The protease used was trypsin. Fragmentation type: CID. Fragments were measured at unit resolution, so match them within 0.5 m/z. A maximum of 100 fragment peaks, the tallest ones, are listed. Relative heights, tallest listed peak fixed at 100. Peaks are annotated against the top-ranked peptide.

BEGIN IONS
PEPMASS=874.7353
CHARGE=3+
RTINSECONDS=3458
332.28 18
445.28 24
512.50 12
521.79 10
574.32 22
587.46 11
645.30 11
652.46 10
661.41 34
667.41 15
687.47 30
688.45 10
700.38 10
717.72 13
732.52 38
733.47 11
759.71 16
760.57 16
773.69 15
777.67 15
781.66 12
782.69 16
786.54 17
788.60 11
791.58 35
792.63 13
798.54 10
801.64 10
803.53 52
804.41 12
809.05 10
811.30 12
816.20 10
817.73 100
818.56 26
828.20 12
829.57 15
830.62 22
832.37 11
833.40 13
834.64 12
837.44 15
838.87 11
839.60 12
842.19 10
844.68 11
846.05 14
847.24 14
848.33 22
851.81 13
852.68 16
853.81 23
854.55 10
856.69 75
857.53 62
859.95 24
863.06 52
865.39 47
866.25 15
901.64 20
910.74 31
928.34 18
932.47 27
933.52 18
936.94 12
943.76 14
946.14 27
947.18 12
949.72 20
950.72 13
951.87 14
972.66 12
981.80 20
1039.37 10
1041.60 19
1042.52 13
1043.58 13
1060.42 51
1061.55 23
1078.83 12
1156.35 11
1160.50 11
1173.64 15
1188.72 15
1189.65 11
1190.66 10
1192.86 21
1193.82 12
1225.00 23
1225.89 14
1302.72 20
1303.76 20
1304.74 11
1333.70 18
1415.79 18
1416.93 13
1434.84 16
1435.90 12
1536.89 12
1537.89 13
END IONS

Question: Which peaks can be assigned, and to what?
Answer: y5+ at 661.41 | y6+ +A at 732.52 | y7+ +A at 803.53 | y8+ +E at 932.47 | y9+ +Q at 1060.42 | y12+ +GSE at 1333.70 | y12++ at 667.41 | y13+ +T at 1434.84 | y14++ +F at 791.58 | b7+ at 700.38 | b10+ +NNL at 1041.60 | b11+ +F at 1188.72 | b12++ +T at 645.30 | b16++ at 846.05 | b17++ +E at 910.74 | b18++ +A at 946.14 | b19++ +A at 981.80 | b20++ +D at 1039.37 | y9-NH3+ at 1043.58 | b14++ or y13++ at 717.72 | y6+ isotope at 733.47 | y7+ isotope at 804.41 | y8+ isotope at 933.52 | b10+ isotope at 1042.52 | y9+ isotope at 1061.55 | y13+ isotope at 1435.90

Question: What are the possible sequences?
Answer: EAADKGQNNLFTGSEQEAADELER
Estimated confidence: high, 99%

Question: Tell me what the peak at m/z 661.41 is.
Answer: For m/z 661.41, the assignment is y5+: the last 5 residues (DELER), charge 1+.

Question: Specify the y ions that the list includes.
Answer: y5, y6, y7, y8, y9, y12, y13 and y14.

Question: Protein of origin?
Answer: asparagine synthase (glutamine-hydrolyzing) (SAMN02745229_01328, A0A1M5XUA2, Butyrivibrio fibrisolvens), residues 281 to 304.